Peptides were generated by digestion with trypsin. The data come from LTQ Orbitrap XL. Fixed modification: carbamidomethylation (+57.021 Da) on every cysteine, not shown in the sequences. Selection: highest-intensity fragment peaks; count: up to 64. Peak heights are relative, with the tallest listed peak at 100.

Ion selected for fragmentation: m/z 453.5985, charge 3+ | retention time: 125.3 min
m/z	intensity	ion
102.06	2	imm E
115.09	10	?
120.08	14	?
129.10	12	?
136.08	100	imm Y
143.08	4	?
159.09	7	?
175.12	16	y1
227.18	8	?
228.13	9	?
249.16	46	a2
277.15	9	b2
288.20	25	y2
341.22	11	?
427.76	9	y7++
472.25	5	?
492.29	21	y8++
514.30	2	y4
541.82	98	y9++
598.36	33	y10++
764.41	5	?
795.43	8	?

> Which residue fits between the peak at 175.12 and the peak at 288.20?
They sit 113.08 apart, and that matches leucine or isoleucine (L/I) (residue mass 113.08).

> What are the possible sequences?
YLVEAIRPEIR
Confidence in the match: 99%

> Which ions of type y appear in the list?
y1, y2, y4, y7, y8, y9 and y10.

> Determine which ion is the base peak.
Identity of m/z 136.08: imm Y - the immonium ion of tyrosine.

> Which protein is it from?
Glutamate synthase, large subunit (PP_1060, Q88NZ3), residues 68 to 78.

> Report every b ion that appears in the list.
b2.